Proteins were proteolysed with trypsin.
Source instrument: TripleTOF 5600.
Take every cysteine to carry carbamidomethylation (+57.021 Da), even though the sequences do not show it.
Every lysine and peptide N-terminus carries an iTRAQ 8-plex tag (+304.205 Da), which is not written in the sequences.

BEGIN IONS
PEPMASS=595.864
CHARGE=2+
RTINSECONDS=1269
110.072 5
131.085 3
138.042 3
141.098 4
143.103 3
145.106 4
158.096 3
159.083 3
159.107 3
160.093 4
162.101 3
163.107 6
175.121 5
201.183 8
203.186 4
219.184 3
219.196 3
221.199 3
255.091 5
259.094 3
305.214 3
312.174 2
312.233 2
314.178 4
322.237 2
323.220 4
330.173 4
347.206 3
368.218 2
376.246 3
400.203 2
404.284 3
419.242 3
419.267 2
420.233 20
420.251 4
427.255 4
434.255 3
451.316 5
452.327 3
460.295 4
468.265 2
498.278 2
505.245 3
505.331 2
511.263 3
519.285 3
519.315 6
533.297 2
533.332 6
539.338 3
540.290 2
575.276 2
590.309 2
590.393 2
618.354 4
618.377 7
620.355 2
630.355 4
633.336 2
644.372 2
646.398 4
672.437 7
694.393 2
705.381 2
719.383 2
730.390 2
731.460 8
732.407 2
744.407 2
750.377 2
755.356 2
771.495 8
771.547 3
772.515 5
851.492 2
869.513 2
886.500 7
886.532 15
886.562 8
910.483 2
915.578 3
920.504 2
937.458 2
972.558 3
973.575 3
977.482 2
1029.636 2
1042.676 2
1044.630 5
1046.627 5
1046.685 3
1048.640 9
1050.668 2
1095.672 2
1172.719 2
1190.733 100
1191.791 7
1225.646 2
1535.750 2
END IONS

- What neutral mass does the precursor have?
  1189.713 Da, where the mass equals 2 times (m/z − 1.00728).

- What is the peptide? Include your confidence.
  DVVLIATR (probable, 95%)

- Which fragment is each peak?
  175.121 → y1+
305.214 → tag ion
330.173 → y3-NH3+
347.206 → y3+
420.233 → b1+
460.295 → y4+
519.315 → b2+
618.377 → b3+
672.437 → y6+
731.460 → b4+
771.495 → y7+
915.578 → b6+
1190.733 → parent+

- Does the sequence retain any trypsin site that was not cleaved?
  There are none.

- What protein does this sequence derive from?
  40S ribosomal protein S7 (Ahy_A03g015705, A0A445E194), residues 146 to 153 (other genes whose proteins hold it: 3).